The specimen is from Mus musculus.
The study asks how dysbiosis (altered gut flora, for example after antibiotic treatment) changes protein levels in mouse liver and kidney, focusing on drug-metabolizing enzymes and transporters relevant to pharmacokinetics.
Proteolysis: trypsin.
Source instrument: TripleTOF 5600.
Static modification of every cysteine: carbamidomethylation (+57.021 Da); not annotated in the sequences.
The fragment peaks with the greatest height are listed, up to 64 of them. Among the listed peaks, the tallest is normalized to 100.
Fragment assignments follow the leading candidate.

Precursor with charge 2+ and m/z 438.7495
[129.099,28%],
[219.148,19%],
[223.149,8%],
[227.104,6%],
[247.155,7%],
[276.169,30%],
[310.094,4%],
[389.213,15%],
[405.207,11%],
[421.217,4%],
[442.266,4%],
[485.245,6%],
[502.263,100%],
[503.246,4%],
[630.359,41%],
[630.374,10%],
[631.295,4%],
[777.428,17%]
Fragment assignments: [(276.17, "y2+ +TR"), (405.21, "y3+ +E"), (502.26, "y4+ +P"), (630.36, "y5+ +K"), (777.43, "y6+ +F"), (389.21, "y6++"), (485.25, "y4-NH3+"), (219.15, "a2+"), (227.10, "internal PE")]
Proposed peptide: VFKPETR (confident, 99%)
PTMs: none
Formula: C40H65N11O11
Share of listed intensity explained: 77%
Bond coverage: 5 of 6
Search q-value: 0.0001
Taxon: Mus musculus
Observed mass: 875.484 Da
Stretches of unproven order: T6-R7